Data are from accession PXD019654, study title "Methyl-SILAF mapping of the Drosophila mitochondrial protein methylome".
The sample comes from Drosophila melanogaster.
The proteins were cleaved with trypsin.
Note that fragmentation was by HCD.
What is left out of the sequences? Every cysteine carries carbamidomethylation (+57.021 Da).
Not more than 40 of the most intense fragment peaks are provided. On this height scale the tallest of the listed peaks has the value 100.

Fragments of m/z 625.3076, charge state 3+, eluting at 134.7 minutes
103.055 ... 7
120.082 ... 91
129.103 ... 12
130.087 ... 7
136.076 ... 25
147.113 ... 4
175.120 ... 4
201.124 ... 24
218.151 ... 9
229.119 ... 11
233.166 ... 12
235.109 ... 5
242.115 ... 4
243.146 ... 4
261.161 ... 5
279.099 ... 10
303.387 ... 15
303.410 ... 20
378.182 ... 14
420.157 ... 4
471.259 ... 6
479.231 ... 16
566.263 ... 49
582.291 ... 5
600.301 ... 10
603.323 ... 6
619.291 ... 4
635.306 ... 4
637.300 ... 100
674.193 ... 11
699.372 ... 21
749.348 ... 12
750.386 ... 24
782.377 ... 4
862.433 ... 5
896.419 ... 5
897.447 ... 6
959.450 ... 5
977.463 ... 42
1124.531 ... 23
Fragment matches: Imm-F (120.082), y1-18 (129.103), y1-17 (130.087), Imm-Y (136.076), y1 (147.113), a2 (201.124), y2 (218.151), b2 (229.119), internal FL-28 (233.166), internal NK (243.146), internal FL (261.161), internal YD (279.099), y3 (378.182), internal ASTC (420.157), b4 (471.259), y4 (479.231), y5 (566.263), b5-18 (582.291), b5 (600.301), y6 (637.300), b6 (699.372), y7 (750.386), b7 (862.433), y8 (897.447), b8-18 (959.450), b8 (977.463), b9 (1124.531)
Rank 1: DLNKEVYDFLASTCAK
Reliability: 0.99
Alternative assignments: nothing close
Mods: only the fixed ones
Calculated monoisotopic mass: 1872.8928 Da
Precursor mass error: +4.4 ppm
Bonds covered: 13 of 15
Source protein: Aconitate hydratase, mitochondrial (mAcon1, Q9VIE8)
Position in protein: 152-167
Species: Drosophila melanogaster
Residues the ladder does not order: D1-L2, N3-K4